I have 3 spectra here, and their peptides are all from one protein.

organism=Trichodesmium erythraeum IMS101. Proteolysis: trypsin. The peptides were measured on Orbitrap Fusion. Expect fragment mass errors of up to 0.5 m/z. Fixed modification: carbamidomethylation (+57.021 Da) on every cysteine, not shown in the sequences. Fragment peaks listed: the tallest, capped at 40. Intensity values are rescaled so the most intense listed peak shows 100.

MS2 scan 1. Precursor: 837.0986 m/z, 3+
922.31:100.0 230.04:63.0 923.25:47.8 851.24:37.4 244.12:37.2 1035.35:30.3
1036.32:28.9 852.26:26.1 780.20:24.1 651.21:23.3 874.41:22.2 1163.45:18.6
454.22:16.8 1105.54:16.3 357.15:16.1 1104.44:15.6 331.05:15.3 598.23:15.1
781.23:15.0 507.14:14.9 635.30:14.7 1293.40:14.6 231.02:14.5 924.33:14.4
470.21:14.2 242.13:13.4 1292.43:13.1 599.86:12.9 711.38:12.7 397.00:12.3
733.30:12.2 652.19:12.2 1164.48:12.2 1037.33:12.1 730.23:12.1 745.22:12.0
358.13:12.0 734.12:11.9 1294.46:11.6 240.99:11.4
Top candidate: (-17.03)-QESSVHEAAIQEITEYLQILPK (confident)
Interpreted peaks:
922.31:100.0 [b9] 230.04:63.0 [?] 923.25:47.8 [b9 13C] 851.24:37.4 [b8] 244.12:37.2 [y2] 1035.35:30.3 [b10]
1036.32:28.9 [?] 852.26:26.1 [b8 13C] 780.20:24.1 [b7] 651.21:23.3 [b6] 874.41:22.2 [y7] 1163.45:18.6 [b11]
454.22:16.8 [?] 1105.54:16.3 [?] 357.15:16.1 [y3] 1104.44:15.6 [y9] 331.05:15.3 [?] 598.23:15.1 [y5]
781.23:15.0 [b7 13C] 507.14:14.9 [?] 635.30:14.7 [?] 1293.40:14.6 [?] 231.02:14.5 [?] 924.33:14.4 [?]
470.21:14.2 [y4] 242.13:13.4 [?] 1292.43:13.1 [b12] 599.86:12.9 [?] 711.38:12.7 [y6] 397.00:12.3 [b4-H2O]
733.30:12.2 [?] 652.19:12.2 [b6 13C] 1164.48:12.2 [b11 13C] 1037.33:12.1 [?] 730.23:12.1 [?] 745.22:12.0 [b14-NH3^2 or b14-H2O^2]
358.13:12.0 [?] 734.12:11.9 [?] 1294.46:11.6 [?] 240.99:11.4 [b2]

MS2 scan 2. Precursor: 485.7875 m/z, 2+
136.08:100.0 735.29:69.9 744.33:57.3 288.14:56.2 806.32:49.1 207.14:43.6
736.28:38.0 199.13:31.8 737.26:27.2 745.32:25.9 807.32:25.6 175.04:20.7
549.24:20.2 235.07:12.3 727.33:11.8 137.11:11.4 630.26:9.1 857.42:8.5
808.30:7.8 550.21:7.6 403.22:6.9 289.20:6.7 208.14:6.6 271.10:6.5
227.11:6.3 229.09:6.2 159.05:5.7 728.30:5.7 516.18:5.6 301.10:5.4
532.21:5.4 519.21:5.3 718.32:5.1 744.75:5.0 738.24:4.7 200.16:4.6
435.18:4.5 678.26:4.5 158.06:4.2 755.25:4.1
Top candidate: LINNLDIR (confident)
Interpreted peaks:
136.08:100.0 [?] 735.29:69.9 [?] 744.33:57.3 [y6] 288.14:56.2 [y2] 806.32:49.1 [?] 207.14:43.6 [?]
736.28:38.0 [?] 199.13:31.8 [a2] 737.26:27.2 [?] 745.32:25.9 [?] 807.32:25.6 [?] 175.04:20.7 [y1]
549.24:20.2 [?] 235.07:12.3 [?] 727.33:11.8 [y6-NH3] 137.11:11.4 [?] 630.26:9.1 [y5] 857.42:8.5 [y7]
808.30:7.8 [?] 550.21:7.6 [?] 403.22:6.9 [y3] 289.20:6.7 [?] 208.14:6.6 [?] 271.10:6.5 [y2-NH3]
227.11:6.3 [b2] 229.09:6.2 [?] 159.05:5.7 [?] 728.30:5.7 [y6-NH3 13C] 516.18:5.6 [y4] 301.10:5.4 [?]
532.21:5.4 [?] 519.21:5.3 [?] 718.32:5.1 [?] 744.75:5.0 [?] 738.24:4.7 [?] 200.16:4.6 [?]
435.18:4.5 [?] 678.26:4.5 [?] 158.06:4.2 [y1-NH3] 755.25:4.1 [?]

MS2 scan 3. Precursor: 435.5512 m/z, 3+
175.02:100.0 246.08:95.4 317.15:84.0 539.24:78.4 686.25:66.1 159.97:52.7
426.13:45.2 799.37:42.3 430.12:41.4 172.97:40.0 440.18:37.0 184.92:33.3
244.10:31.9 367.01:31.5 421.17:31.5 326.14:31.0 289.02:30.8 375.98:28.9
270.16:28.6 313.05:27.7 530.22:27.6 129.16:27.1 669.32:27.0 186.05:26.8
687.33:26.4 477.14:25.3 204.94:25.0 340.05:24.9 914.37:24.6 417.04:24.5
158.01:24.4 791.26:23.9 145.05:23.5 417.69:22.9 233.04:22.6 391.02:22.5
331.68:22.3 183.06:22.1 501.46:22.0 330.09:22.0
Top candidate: MTASDLFLHNR (confident)
Interpreted peaks:
175.02:100.0 [y1] 246.08:95.4 [?] 317.15:84.0 [?] 539.24:78.4 [y4] 686.25:66.1 [y5] 159.97:52.7 [?]
426.13:45.2 [y3] 799.37:42.3 [y6] 430.12:41.4 [?] 172.97:40.0 [?] 440.18:37.0 [b8^2] 184.92:33.3 [?]
244.10:31.9 [?] 367.01:31.5 [?] 421.17:31.5 [?] 326.14:31.0 [?] 289.02:30.8 [y2] 375.98:28.9 [?]
270.16:28.6 [y4^2] 313.05:27.7 [?] 530.22:27.6 [?] 129.16:27.1 [?] 669.32:27.0 [?] 186.05:26.8 [?]
687.33:26.4 [y5 13C] 477.14:25.3 [?] 204.94:25.0 [a2] 340.05:24.9 [?] 914.37:24.6 [y7] 417.04:24.5 [?]
158.01:24.4 [y1-NH3] 791.26:23.9 [?] 145.05:23.5 [y2^2] 417.69:22.9 [?] 233.04:22.6 [b2] 391.02:22.5 [b4]
331.68:22.3 [?] 183.06:22.1 [?] 501.46:22.0 [y8^2] 330.09:22.0 [?]

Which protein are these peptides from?
Phosphoenolpyruvate carboxylase (ppc, Q117S5).

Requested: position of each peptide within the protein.
MTASDLFLHNR (21-31), LINNLDIR (183-190), QESSVHEAAIQEITEYLQILPK (505-526).

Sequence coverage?
The sequence coverage is 41 of 1038 residues, equal to 4%.